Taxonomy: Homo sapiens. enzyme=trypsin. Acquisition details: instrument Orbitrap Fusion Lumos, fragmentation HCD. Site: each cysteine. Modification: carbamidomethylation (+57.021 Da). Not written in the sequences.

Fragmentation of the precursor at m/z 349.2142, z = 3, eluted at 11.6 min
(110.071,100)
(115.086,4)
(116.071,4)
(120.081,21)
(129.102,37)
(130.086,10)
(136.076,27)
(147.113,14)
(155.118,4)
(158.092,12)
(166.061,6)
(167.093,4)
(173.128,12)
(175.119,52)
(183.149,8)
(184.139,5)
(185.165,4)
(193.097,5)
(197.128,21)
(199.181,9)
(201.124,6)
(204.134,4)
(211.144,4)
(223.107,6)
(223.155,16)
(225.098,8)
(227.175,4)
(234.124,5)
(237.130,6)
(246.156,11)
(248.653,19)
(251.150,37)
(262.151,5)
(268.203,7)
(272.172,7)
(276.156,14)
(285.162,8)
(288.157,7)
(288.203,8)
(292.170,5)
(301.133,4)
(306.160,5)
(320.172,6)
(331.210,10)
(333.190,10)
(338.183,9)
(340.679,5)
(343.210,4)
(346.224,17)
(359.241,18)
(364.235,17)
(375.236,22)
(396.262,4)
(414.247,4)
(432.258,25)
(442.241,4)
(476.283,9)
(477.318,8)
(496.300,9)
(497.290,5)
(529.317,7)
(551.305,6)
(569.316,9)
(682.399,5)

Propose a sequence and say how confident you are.
#1 HLLIHTGVR, 0.99

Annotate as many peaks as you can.
175.119: y1, 331.210: y3, 432.258: y4, 569.316: y5, 285.162: y5++, 682.399: y6, 251.150: b2, 364.235: b3, 477.318: b4, 158.092: y1-NH3, 414.247: y4-H2O, 551.305: y5-H2O, 276.156: y5-H2O++, 333.190: y6-NH3++, 346.224: b3-H2O, 223.155: a2, 343.210: p-H2O+++, 199.181: LL-CO internal, 227.175: LL internal, 110.071: imm H

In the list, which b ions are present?
b2, b3 and b4.

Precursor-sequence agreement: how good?
The error is +1.5 ppm relative to the theoretical m/z of 349.2137.